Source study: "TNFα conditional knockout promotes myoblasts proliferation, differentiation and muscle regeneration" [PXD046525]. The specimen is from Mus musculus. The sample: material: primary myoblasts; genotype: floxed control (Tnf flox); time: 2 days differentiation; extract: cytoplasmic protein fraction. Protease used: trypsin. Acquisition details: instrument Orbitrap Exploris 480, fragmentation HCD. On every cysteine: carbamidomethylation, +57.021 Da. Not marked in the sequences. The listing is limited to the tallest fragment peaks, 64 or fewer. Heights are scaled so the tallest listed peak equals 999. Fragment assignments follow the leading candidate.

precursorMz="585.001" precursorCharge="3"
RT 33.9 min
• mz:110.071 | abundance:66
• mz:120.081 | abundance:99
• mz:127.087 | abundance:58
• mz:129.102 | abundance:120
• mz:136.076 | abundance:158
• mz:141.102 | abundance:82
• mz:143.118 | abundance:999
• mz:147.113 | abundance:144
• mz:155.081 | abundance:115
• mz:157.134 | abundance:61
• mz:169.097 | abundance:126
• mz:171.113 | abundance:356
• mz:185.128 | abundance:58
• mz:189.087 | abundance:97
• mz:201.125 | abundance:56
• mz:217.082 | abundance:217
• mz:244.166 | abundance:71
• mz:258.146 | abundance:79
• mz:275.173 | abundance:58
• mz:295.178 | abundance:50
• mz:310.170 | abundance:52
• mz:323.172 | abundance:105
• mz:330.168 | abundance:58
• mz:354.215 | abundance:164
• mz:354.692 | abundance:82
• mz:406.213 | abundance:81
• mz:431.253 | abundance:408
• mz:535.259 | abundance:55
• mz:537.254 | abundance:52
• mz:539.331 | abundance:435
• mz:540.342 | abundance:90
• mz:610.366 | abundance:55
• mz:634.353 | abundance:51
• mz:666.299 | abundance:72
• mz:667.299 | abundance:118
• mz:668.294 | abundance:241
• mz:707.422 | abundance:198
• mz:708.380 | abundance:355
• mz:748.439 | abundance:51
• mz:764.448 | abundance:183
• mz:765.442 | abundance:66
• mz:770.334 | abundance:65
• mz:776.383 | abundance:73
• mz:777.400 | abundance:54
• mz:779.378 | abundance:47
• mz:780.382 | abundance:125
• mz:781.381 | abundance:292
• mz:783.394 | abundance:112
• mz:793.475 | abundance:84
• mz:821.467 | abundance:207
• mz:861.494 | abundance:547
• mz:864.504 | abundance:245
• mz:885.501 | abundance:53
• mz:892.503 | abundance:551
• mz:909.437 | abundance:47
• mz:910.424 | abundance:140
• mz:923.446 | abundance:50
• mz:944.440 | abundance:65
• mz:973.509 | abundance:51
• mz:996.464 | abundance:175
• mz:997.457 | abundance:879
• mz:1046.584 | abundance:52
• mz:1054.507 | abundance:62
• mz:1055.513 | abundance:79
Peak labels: 539.331 = y5, 610.366 = y6 +A, 707.422 = y7 +P, 354.215 = y7^2, 764.448 = y8 +G, 861.494 = y9 +P, 431.253 = y9^2, 708.380 = b7, 354.692 = b7^2, 821.467 = b8 +L, 892.503 = b9 +A, 1046.584 = b11 +PG, 310.170 = b6-H2O^2, 793.475 = a8, 864.504 = a9, 323.172 = internal-APGP
ID: RGQPTPALAPGPAPAPVR [fairly confident]
Mods: none | Theoretical neutral mass: 1751.9795 Da | Cleavages seen: 7 of 17 | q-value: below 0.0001 | Source protein: DnaJ homolog subfamily B member 6 (Dnajb6, O54946) | Position in protein: 246-263 | Neutral mass: 1751.981 Da | Order taken from the database: R1-A7, P14-R18